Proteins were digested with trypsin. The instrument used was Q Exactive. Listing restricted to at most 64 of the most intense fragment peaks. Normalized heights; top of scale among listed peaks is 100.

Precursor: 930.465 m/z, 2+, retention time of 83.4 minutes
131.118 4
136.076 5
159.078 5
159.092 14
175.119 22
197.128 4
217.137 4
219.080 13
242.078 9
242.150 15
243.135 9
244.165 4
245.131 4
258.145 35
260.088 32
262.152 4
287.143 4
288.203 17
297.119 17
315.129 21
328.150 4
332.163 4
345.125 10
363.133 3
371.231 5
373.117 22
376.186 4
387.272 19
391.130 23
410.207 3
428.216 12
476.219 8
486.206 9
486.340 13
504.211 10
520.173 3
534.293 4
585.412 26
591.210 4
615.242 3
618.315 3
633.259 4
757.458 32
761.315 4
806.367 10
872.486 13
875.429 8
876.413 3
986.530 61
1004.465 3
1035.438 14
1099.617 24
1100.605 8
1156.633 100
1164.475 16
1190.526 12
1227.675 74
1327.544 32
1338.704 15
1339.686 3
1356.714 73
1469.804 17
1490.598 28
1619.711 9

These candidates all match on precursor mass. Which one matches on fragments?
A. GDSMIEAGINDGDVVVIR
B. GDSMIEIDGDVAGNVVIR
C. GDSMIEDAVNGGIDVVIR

Which one? A, GDSMIEAGINDGDVVVIR. Matching b and y ions: 18 for A, 11 for B and 11 for C.

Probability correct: 99%
Peak annotations:
  175.119 y1
  288.203 y2
  387.272 y3
  486.340 y4
  585.412 y5
  757.458 y7
  872.486 y8
  986.530 y9
  1099.617 y10
  1156.633 y11
  1227.675 y12
  1356.714 y13
  1469.804 y14
  260.088 b3
  391.130 b4
  504.211 b5
  633.259 b6
  761.315 b8
  1338.704 y13-H2O
  1339.686 y13-NH3
  242.078 b3-H2O
  373.117 b4-H2O
  486.206 b5-H2O
  615.242 b6-H2O
  363.133 a4
  476.219 a5
  217.137 int MI-CO
  219.080 int SM
  242.150 int AGI
  243.135 int IE
  245.131 int MI
  332.163 int SMI
Likely co-fragmented peptide: TGVIYYENDSDVNESR (2+), giving b2 159.078, b3 258.145, y2 262.152, b4 371.231, b5 534.293, y7 806.367, y9 1035.438, y10 1164.475, y11 1327.544, y12 1490.598